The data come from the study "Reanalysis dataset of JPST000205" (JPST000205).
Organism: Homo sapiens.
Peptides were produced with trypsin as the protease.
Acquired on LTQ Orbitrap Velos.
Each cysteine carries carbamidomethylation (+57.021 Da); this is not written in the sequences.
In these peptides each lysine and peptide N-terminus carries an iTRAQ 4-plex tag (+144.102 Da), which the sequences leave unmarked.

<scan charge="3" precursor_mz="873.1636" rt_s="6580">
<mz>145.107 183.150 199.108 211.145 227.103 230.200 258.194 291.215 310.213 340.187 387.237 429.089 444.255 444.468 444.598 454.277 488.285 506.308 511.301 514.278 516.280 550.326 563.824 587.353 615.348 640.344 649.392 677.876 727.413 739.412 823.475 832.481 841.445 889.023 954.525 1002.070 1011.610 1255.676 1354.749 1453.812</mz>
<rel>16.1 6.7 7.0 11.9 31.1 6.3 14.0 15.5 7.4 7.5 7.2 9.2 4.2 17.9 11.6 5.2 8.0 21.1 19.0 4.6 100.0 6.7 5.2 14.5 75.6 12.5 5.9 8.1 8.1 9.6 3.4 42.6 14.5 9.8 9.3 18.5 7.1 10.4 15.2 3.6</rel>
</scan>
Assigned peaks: 183.150 = int. LP-CO, 199.108 = int. PE-CO, 211.145 = int. LP, 227.103 = int. PE, 230.200 = a1, 258.194 = b1, 291.215 = y1, 310.213 = int. PLV, 340.187 = int. PEL, 387.237 = b2, 454.277 = y2, 488.285 = a3, 506.308 = y6++, 511.301 = y3, 516.280 = b3, 550.326 = int. PELPL, 563.824 = y7++, 587.353 = a4, 615.348 = b4, 640.344 = y4, 649.392 = int. PELPLV, 677.876 = y9++, 727.413 = y10++, 739.412 = y5, 823.475 = y12-H2O++, 832.481 = y12++, 841.445 = b6, 889.023 = y13++, 954.525 = b7, 1002.070 = y15++, 1011.610 = y6, 1255.676 = y8, 1354.749 = y9, 1453.812 = y10
Call: IEEVPELPLVVEDKVEGYK
Match probability: 99%
Modifications: only the fixed ones
Precursor mass error: +2.4 ppm
Species: Homo sapiens
Precursor neutral mass: 2616.469 Da
Residues whose order the peaks leave open: P5-E6, P8-L9